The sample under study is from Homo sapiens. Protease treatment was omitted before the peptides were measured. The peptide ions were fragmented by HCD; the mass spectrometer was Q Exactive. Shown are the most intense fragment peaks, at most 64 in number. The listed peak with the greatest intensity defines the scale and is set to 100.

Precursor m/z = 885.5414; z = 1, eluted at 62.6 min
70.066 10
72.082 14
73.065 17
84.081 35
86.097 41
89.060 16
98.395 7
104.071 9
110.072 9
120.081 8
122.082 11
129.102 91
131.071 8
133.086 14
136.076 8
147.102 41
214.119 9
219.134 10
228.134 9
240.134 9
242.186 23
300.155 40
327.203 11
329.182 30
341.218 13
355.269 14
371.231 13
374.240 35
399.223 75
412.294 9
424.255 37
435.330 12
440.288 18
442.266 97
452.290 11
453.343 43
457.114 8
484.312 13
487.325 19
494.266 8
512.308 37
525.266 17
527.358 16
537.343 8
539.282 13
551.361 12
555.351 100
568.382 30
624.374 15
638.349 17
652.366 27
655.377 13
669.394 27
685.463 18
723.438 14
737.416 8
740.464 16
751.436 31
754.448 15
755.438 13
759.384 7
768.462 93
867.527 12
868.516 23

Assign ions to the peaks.
374.240 (y3+) | 487.325 (y4+) | 300.155 (b3+) | 399.223 (b4+) | 512.308 (b5+) | 754.448 (b7+) | 228.134 (y2-H2O+) | 737.416 (b7-NH3+) | 371.231 (a4+) | 484.312 (a5+) | 867.527 (prec-H2O+) | 868.516 (prec-NH3+) | 72.082 (V immonium) | 84.081 (K-NH3 immonium) | 86.097 (L/I immonium)

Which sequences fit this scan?
GEIVIKNL - high

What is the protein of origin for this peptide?
Oxysterol-binding protein-related protein 3 (OSBPL3, Q9H4L5), residues 704 to 711.